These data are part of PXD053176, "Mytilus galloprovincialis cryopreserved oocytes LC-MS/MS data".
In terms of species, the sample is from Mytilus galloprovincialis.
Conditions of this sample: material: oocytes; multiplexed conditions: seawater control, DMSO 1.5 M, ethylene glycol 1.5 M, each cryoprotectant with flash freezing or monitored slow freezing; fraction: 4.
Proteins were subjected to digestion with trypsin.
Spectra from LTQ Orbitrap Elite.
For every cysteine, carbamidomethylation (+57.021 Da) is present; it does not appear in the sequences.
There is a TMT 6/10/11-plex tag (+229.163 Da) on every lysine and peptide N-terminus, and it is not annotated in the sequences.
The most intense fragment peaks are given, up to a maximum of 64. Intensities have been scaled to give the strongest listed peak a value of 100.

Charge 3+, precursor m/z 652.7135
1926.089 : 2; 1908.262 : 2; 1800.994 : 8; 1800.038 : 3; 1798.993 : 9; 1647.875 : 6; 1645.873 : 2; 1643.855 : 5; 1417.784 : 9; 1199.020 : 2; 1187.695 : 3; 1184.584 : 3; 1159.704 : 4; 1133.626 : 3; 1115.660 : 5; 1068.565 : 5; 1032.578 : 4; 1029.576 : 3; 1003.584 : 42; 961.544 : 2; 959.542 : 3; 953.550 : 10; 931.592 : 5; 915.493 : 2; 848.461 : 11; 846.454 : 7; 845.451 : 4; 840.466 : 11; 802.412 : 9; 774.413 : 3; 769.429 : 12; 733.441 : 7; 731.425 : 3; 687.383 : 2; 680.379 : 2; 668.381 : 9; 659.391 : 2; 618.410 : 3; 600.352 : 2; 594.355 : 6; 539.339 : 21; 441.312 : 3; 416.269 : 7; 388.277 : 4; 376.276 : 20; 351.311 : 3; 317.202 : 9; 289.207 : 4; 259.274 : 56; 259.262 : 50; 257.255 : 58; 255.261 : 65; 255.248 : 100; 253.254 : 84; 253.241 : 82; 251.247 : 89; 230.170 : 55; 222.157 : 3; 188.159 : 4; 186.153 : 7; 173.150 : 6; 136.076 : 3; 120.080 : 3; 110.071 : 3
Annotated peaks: y1 +K at 376.276; y2 +Y at 539.339; y3 +E at 668.381; y4 +T at 769.429; y5 +A at 840.466; y6 +L at 953.550; b1 +S at 317.202; b2 +V at 416.269; b5 +KDD at 1003.584; b7 +LA at 1187.695; b7++ at 594.355; b9 +TE at 1417.784; a1 at 289.207; a2 at 388.277; a7 at 1159.704; Imm-Y at 136.076; tag ion at 230.170
Potential peptides:
- SVKDDLATEYK: 99%
Monoisotopic mass: 1955.1184 Da
Share of listed intensity explained: 24%
Cleavages seen: 8 of 10
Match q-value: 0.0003
Measured neutral mass: 1955.119 Da